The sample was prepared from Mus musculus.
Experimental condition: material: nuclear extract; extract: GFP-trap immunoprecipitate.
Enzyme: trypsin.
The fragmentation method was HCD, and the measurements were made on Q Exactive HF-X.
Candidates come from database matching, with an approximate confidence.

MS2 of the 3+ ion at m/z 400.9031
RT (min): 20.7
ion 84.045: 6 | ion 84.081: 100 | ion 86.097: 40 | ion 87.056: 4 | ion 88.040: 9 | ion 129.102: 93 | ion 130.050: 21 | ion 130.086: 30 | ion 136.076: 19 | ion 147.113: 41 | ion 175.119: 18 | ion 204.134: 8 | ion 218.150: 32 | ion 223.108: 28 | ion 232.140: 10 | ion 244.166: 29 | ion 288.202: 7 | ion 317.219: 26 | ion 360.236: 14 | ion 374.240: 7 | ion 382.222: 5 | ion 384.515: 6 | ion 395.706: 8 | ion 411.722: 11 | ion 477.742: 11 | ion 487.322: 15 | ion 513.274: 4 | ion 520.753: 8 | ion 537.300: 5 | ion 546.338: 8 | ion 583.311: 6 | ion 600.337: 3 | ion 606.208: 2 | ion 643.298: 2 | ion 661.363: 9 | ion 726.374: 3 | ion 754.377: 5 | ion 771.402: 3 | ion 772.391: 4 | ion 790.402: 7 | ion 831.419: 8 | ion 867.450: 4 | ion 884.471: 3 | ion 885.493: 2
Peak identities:
ion	m/z
y1	147.113
y2	218.150
y3	317.219
y5	487.322
y5++	244.166
y8	831.419
b5	600.337
b7	771.402
b8	884.471
y1-H2O	129.102
y1-NH3	130.086
b5-NH3	583.311
b7-NH3	754.377
b8-NH3	867.450
imm(K-NH3)	84.081
imm(L/I)	86.097
imm(N)	87.056
imm(D)	88.040
Interpretation: KIKDDNGLVAK
Est. probability: 99%
Mods: none | Chemical formula: C52H93N15O17 | Calculated mass: 1199.6874 Da | Error: +0.1 ppm | Explained intensity: 66% | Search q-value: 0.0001 | Order not shown by the fragments: K1-K3